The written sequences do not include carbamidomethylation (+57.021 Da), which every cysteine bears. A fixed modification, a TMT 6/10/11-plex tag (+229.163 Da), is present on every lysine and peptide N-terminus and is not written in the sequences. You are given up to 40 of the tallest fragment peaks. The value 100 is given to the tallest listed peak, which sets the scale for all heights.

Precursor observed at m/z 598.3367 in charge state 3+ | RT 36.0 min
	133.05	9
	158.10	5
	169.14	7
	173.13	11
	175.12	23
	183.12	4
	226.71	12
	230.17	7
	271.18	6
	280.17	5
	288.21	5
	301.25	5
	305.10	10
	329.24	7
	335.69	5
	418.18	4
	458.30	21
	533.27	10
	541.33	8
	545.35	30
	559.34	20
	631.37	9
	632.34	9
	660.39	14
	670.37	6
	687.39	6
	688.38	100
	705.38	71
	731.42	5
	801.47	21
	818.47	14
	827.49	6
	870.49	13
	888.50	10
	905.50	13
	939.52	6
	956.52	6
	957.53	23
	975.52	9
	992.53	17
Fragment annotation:
688.38 → b4
705.38 → y6
545.35 → y5
175.12 → y1
957.53 → b7-H2O
801.47 → b5
458.30 → b2
559.34 → b3
992.53 → y9
818.47 → y7
660.39 → a4
905.50 → y8
870.49 → b6-H2O
888.50 → b6
305.10 → CSG internal
133.05 → imm C(cam)
975.52 → b7
541.33 → b3-H2O
230.17 → cleaved tag
329.24 → b1
271.18 → y2-NH3
670.37 → b4-H2O
301.25 → a1
288.21 → y2
158.10 → y1-NH3
418.18 → ICSG internal
Top candidate: VETELSSICSGILR (confidence 0.99)
Explained intensity: 82%; Cleavages seen: 11 of 13; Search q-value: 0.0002; Protein: 14-3-3-like protein G-BOX factor 14 kappa (GRF8, P48348); Position in protein: 95-108; Stretches of unproven order: S10-I12

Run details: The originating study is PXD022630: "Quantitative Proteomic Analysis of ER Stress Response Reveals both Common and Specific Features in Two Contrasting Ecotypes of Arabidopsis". The sample comes from Arabidopsis thaliana. Conditions of this sample: material: whole seedlings. The peptides come from proteins digested with trypsin. The peptide ions were fragmented by HCD; the mass spectrometer was Q Exactive.